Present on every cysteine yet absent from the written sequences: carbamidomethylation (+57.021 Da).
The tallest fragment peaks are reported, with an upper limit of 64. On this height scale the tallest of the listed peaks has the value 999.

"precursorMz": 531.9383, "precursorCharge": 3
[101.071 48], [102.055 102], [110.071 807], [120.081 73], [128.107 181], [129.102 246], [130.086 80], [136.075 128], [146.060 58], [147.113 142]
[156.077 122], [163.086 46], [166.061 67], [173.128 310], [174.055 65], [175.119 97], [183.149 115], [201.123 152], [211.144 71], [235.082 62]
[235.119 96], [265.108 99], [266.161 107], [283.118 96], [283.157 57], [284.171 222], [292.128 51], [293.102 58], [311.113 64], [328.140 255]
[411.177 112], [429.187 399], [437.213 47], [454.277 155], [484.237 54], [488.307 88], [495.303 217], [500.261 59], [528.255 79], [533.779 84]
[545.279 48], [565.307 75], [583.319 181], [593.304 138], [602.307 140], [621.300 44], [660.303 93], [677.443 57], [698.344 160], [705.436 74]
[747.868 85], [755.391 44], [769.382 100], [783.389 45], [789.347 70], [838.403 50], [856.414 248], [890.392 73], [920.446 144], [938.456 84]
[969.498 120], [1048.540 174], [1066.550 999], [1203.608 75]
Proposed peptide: VTW[Trp->Kynurenin]HPLSADEGLHK - 0.90
PTMs: oxidation to kynurenine on W3
Intensity explained: 73%
Cleavages seen: 12 of 13
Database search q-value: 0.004
Protein: Collagen alpha-1(XIV) chain (COL14A1, Q05707)
Position in protein: 642-655
Annotated peaks: 102.06 is immonium E, 110.07 is immonium H, 129.10 is y1-18, 130.09 is y1-17, 147.11 is y1, 173.13 is a2, 183.15 is int. PL-28, 201.12 is b2, 211.14 is int. PL, 235.12 is int. HP, 266.16 is y2-18, 283.16 is y5-18(2+), 284.17 is y2, 292.13 is int. TW[Trp->Kynurenin], 328.14 is int. W[Trp->Kynurenin]H, 411.18 is int. TW[Trp->Kynurenin]H-18, 429.19 is int. TW[Trp->Kynurenin]H, 437.21 is int. EGLH, 454.28 is y4, 484.24 is int. PLSAD, 500.26 is a4, 528.26 is b4, 533.78 is y10(2+), 565.31 is y5-18, 583.32 is y5, 593.30 is y11-18(2+), 602.31 is y11(2+), 698.34 is y6, 747.87 is y13(2+), 769.38 is y7, 838.40 is y8-18, 856.41 is y8, 969.50 is y9, 1048.54 is y10-18, 1066.55 is y10, 1203.61 is y11

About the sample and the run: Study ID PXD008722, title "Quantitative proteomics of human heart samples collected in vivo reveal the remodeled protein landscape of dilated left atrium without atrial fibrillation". This one is from Homo sapiens. Experimental condition: material: right atrium biopsy; clinical group: mitral valve regurgitation; fraction: 4. The protease used was trypsin. These are HCD spectra acquired on Q Exactive.